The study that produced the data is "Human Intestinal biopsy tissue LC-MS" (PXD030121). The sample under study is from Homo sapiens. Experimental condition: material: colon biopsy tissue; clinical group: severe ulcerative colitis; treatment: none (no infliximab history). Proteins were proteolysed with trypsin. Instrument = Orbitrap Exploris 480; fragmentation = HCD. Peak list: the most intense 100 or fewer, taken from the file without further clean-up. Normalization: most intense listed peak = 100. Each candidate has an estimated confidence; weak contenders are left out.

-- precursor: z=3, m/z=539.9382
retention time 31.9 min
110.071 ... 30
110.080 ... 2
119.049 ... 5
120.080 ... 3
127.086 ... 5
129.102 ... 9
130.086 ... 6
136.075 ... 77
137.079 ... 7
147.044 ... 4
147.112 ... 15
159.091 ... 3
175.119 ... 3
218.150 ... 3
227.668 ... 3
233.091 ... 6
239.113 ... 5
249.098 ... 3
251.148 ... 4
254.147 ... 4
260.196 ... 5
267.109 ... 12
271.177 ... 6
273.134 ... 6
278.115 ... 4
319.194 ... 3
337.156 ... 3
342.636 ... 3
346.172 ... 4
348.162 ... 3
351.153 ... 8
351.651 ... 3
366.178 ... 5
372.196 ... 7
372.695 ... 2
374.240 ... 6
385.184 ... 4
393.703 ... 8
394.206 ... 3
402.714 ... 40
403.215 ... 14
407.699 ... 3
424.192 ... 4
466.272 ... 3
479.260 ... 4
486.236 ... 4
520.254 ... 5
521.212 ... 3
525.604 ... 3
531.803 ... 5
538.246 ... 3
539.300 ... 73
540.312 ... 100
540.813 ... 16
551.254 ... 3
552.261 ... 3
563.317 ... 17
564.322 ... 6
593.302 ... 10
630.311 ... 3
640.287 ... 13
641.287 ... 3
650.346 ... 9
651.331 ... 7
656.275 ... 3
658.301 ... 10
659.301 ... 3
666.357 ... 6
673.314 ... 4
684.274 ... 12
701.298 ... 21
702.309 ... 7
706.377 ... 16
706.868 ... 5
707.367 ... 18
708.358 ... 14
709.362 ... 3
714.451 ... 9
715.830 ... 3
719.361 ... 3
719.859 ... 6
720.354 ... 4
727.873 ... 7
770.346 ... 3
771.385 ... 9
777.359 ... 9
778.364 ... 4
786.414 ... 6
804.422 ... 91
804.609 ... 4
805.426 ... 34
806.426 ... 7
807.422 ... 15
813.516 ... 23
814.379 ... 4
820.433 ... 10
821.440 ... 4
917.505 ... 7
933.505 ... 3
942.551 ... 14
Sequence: YNDK[+43.0058]HIPGSPFTAK, probability 70% or [+43.0058]-YNDKHIPGSPFTAK, probability 10%
Positional isomers that this scan does not fully resolve.
Precursor neutral mass: 1616.793 Da
Marked peaks (best match): 147.112 (y1+), 218.150 (y2+), 319.194 (y3+), 466.272 (y4+), 563.317 (y5+), 650.346 (y6+), 707.367 (y7+), 804.422 (y8+), 402.714 (y8++), 917.505 (y9+), 727.873 (y13++), 278.115 (b2+), 701.298 (b5+), 351.153 (b5++), 814.379 (b6+), 407.699 (b6++), 129.102 (y1-H2O+), 130.086 (y1-NH3+), 786.414 (y8-H2O+), 393.703 (y8-H2O++), 719.361 (y13-NH3++), 684.274 (b5-NH3+), 342.636 (b5-NH3++), 251.148 (HI internal), 424.192 (DK[+43.0058]H internal), 486.236 (PGSPF internal), 110.071 (Imm-H), 120.080 (Imm-F), 136.075 (Imm-Y), 137.079 (Imm-Y M+1), 351.651 (b5++ M+1), 394.206 (y8-H2O++ M+1), 403.215 (y8++ M+1), 564.322 (y5+ M+1), 805.426 (y8+ M+1), 806.426 (y8+ M+2)